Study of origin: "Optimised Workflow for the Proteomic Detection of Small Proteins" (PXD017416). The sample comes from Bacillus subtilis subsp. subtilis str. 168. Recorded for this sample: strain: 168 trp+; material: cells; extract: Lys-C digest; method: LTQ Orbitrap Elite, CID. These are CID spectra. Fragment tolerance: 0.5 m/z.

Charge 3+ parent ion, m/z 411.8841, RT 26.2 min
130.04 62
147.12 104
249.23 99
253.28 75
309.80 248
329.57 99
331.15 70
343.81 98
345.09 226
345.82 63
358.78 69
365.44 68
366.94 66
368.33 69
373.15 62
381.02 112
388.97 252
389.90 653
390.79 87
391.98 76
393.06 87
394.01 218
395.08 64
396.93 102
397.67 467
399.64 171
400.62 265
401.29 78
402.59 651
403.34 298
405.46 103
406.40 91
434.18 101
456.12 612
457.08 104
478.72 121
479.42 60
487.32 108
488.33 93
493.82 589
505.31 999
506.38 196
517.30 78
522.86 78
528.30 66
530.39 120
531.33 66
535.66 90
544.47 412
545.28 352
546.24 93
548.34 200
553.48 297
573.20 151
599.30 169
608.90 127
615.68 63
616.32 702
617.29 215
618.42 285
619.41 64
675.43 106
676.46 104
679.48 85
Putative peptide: [Carbamyl]-TRDEAIARMK (0.75)
Neutral mass: 1232.630 Da
Peaks accounted for: 130.04 -> y1-NH3, 147.12 -> y1, 253.28 -> y4++, 309.80 -> y5++, 365.44 -> b6++, 434.18 -> y3, 478.72 -> b8++, 487.32 -> y4-H2O, 505.31 -> y4, 506.38 -> y4 iso1, 517.30 -> a4, 528.30 -> b4-NH3, 544.47 -> b9++, 616.32 -> b5, 617.29 -> b5 iso1, 618.42 -> y5, 619.41 -> y5 iso1